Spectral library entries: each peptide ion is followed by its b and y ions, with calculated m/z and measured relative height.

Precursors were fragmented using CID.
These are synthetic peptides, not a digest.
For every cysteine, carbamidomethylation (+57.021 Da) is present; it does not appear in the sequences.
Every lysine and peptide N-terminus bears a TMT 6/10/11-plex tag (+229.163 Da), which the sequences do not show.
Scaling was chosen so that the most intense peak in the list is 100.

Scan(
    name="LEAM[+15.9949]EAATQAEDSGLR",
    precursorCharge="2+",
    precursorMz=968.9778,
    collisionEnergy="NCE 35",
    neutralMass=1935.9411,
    peaks={343.254: (19, "b1"), 432.257: (100, "y4"), 472.297: (43, "b2"), 543.334: (24, "b3"), 547.283: (19, "y5"), 676.326: (10, "y6"), 690.369: (10, "b4"), 747.363: (19, "y7"), 819.412: (19, "b5"), 875.422: (10, "y8"), 890.449: (24, "b6"), 961.486: (10, "b7"), 976.469: (14, "y9"), 1047.506: (19, "y10"), 1062.534: (10, "b8"), 1118.544: (33, "y11"), 1190.592: (5, "b9"), 1247.586: (14, "y12"), 1261.630: (5, "b10"), 1390.672: (10, "b11"), 1394.622: (5, "y13"), 1465.659: (14, "y14"), 1505.699: (38, "b12"), 1594.701: (10, "y15")}
)

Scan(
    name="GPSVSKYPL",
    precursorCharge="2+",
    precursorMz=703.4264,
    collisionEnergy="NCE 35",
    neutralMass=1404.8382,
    peaks={229.155: (3, "y2"), 287.192: (6, "b1"), 392.218: (1, "y3"), 471.276: (14, "b3"), 507.821: (43, "b6++"), 560.334: (3, "y8++"), 570.345: (11, "b4"), 589.353: (100, "b7++"), 637.879: (16, "b8++"), 657.377: (7, "b5"), 749.476: (5, "y4"), 836.508: (18, "y5"), 935.576: (4, "y6"), 1014.635: (3, "b6"), 1022.608: (4, "y7"), 1119.661: (15, "y8"), 1177.698: (6, "b7")}
)

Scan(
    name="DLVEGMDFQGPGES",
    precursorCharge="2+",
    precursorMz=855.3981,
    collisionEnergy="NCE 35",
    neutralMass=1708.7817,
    peaks={345.197: (4, "b1"), 389.167: (21, "y4"), 446.188: (50, "y5"), 458.281: (15, "b2"), 557.350: (43, "b3"), 574.247: (24, "y6"), 686.392: (31, "b4"), 721.315: (23, "y7"), 743.414: (14, "b5"), 836.342: (65, "y8"), 874.454: (50, "b6"), 967.383: (8, "y9"), 989.481: (24, "b7"), 1024.404: (14, "y10"), 1136.550: (39, "b8"), 1153.447: (25, "y11"), 1252.515: (3, "y12"), 1264.608: (100, "b9"), 1321.630: (45, "b10"), 1365.599: (2, "y13"), 1475.704: (2, "b12")}
)

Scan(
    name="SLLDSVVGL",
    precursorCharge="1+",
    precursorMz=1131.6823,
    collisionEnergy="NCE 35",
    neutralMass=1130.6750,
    peaks={430.286: (6, "b2"), 543.370: (7, "b3"), 658.397: (53, "b4"), 745.429: (26, "b5"), 815.487: (1, "y8"), 844.498: (66, "b6"), 943.566: (100, "b7"), 1000.588: (78, "b8")}
)